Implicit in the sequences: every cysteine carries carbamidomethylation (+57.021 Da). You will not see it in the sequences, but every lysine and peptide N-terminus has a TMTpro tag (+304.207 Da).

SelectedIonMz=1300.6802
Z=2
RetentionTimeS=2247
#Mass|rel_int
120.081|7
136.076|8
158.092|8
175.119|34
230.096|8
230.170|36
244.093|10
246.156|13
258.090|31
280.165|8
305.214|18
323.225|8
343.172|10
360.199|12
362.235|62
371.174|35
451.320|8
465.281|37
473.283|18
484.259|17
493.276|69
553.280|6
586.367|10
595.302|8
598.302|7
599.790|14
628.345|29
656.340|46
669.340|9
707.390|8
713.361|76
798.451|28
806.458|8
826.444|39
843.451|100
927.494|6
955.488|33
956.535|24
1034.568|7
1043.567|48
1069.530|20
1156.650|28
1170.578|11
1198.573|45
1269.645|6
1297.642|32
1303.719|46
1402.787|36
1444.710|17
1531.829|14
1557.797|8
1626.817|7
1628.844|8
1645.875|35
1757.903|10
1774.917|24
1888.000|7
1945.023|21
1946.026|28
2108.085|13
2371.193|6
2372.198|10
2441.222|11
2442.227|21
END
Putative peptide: GMYGIENEVFLSLPCILNAR, 0.99
Elemental formula: C110[13C]7H187N27[15N]2O33S2
Calculated monoisotopic mass: 2599.3463 Da
Precursor mass error: -0.2 ppm
Matched intensity: 89%
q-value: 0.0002
Peak assignments: 120.081: immonium F, 136.076: immonium Y, 158.092: y1-NH3, 175.119: y1, 230.096: internal PC-CO, 244.093: internal EN, 246.156: y2, 258.090: internal PC, 305.214: whole tag, 343.172: y3-NH3, 360.199: y3, 362.235: b1, 371.174: internal LPC, 465.281: a2, 473.283: y4, 484.259: internal LPCI, 493.276: b2, 586.367: y5, 598.302: internal PCILN, 628.345: a3, 656.340: b3, 669.340: internal PCILNA, 713.361: b4, 798.451: a5, 826.444: b5, 843.451: y7, 927.494: a6, 955.488: b6, 956.535: y8, 1043.567: y9, 1069.530: b7, 1156.650: y10, 1170.578: a8, 1198.573: b8, 1269.645: a9, 1297.642: b9, 1303.719: y11, 1402.787: y12, 1444.710: b10, 1531.829: y13, 1557.797: b11, 1626.817: b12-H2O, 1628.844: y14-NH3, 1645.875: y14, 1757.903: b13, 1774.917: y15, 1888.000: y16, 1945.023: y17, 1946.026: y17 M+1, 2108.085: y18

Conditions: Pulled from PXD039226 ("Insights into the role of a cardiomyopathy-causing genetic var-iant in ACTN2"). In terms of species, the sample is from Mus musculus. Experimental condition: strain: C57BL/6J; material: embryonic heart ventricle; time: embryonic day 15.5; multiplexed genotypes: wild type and homozygous Actn2 p.Met228Thr (6 each). Proteins were subjected to digestion with trypsin. The peptides were measured on Q Exactive HF.